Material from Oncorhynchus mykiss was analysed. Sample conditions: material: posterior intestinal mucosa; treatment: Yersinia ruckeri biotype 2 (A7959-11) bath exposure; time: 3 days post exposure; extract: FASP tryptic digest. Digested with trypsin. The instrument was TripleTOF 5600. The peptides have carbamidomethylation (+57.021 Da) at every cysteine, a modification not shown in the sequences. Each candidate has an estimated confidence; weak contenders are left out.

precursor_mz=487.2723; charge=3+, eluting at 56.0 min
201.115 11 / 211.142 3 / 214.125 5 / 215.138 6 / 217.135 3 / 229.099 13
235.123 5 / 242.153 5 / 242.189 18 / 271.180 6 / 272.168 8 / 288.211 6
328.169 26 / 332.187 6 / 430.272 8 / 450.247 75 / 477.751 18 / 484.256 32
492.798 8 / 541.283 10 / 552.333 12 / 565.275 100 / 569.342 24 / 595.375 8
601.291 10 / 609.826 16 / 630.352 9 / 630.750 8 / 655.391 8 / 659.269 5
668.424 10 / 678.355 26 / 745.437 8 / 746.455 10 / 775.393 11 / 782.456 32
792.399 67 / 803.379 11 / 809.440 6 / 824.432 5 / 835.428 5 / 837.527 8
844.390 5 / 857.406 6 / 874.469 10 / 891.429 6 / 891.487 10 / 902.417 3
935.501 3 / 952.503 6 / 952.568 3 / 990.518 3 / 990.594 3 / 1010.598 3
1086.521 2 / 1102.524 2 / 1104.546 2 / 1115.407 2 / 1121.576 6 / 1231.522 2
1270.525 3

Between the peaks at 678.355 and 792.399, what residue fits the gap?
The step is 114.044; asparagine (N) has residue mass 114.043 and matches it.

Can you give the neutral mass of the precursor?
Applying (m/z − 1.00728) × 3 yields 1458.795 Da.

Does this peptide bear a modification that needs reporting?
No reportable modification.

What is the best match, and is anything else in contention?
1) LKPMVVNIDFQR (high, 99%)

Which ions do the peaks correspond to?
[(450.247, "y3"), (565.275, "y4"), (678.355, "y5"), (792.399, "y6"), (990.518, "y8"), (1121.576, "y9"), (609.826, "y10(2+)"), (242.189, "b2"), (569.342, "b5"), (668.424, "b6"), (782.456, "b7"), (1104.546, "y9-NH3"), (229.099, "PM internal"), (328.169, "PMV internal"), (541.283, "PMVVN internal")]

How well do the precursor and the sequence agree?
Error in ppm: -4.5 (calculated m/z 487.2745).

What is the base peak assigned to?
The ion y4 gives the peak at m/z 565.275; it corresponds to the last 4 residues (DFQR), charge 1+.

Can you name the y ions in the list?
y3, y4, y5, y6, y8, y9 and y10.